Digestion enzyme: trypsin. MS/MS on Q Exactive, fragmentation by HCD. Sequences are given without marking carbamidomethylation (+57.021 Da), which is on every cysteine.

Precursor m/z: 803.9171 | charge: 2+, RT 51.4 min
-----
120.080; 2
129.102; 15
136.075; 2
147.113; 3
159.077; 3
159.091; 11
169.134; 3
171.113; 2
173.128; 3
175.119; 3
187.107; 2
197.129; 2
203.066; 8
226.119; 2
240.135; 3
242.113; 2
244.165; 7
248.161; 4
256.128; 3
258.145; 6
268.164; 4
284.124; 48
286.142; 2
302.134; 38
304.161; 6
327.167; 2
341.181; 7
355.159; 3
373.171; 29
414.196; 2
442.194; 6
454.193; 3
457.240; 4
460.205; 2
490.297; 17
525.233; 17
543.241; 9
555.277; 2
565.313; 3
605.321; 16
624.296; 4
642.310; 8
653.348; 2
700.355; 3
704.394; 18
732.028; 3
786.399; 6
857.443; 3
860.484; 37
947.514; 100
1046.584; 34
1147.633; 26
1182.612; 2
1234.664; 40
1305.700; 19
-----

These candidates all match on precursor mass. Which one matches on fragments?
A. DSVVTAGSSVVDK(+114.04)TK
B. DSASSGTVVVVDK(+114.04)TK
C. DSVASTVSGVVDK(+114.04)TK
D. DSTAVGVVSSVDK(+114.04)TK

C fits best. How many b and y ions match? 9 for A, 6 for B, 16 for C and 6 for D.

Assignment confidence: high
Annotation:
129.102: y1-H2O+
147.113: y1+
159.077: int AS
171.113: int VA
187.107: int SV
203.066: b2+
240.135: int SVA-H2O
248.161: y2+
258.145: int SVA
284.124: b3-H2O+
302.134: b3+
355.159: b4-H2O+
373.171: b4+
442.194: b5-H2O+
457.240: int VDK(+114.04)
460.205: b5+
490.297: y3+
543.241: b6-H2O+
565.313: y10-H2O++
605.321: y4+
642.310: b7-H2O+
653.348: y12++
704.394: y5+
860.484: y7+
947.514: y8+
1046.584: y9+
1147.633: y10+
1234.664: y11+
1305.700: y12+